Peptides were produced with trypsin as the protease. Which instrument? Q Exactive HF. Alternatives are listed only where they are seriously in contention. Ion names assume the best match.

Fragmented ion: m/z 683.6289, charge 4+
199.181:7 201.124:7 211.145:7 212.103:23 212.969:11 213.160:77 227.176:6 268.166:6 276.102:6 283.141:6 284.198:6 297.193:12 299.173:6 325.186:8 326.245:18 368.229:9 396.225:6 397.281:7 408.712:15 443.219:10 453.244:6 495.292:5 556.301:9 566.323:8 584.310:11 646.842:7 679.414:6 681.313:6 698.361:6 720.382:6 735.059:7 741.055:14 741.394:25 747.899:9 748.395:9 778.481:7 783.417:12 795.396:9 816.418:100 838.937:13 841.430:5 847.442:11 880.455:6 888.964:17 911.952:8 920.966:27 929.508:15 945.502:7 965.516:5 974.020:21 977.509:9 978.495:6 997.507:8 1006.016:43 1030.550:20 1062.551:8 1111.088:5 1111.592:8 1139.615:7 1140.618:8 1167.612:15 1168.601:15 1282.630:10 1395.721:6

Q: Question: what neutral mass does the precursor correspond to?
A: Mass (neutral) 2730.486 Da, computed as (m/z − 1.00728) × 4.

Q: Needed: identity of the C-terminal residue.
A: The residue is arginine (R).

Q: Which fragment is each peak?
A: 443.219 -> y3, 556.301 -> y4, 816.418 -> y6, 408.712 -> y6^2+, 929.508 -> y7, 1030.550 -> y8, 1167.612 -> y9, 584.310 -> y9^2+, 1282.630 -> y10, 1395.721 -> y11, 698.361 -> y11^2+, 747.899 -> y12^2+, 783.417 -> y13^2+, 847.442 -> y14^2+, 920.966 -> y15^2+, 977.509 -> y16^2+, 1006.016 -> y17^2+, 1062.551 -> y18^2+, 1111.088 -> y19^2+, 741.055 -> y19^3+, 213.160 -> b2, 326.245 -> b3, 397.281 -> b4, 778.481 -> b9, 838.937 -> y14-NH3^2+, 888.964 -> y15-CH4SO^2+, 911.952 -> y15-H2O^2+, 945.502 -> y16-CH4SO^2+, 974.020 -> y17-CH4SO^2+, 997.507 -> y17-NH3^2+, 211.145 -> internal PL, 212.103 -> internal GGP, 268.166 -> internal GPL, 276.102 -> internal M[+15.9949]Q, 283.141 -> internal AGGP, 284.198 -> internal VLA, 299.173 -> internal QAV, 325.186 -> internal GGPL, 741.394 -> y19^3+ iso1, 748.395 -> y12^2+ iso1, 1111.592 -> y19^2+ iso1

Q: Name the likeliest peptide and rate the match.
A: LVLAGGPLGIM[+15.9949]QAVLDHTIPYLHMR (0.90)

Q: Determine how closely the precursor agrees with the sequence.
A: Using the theoretical m/z of 683.6251, one obtains an error of +5.5 ppm.

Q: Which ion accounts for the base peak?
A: The peak at m/z 816.418 belongs to y6, i.e. the last 6 residues (PYLHMR), charge 1+.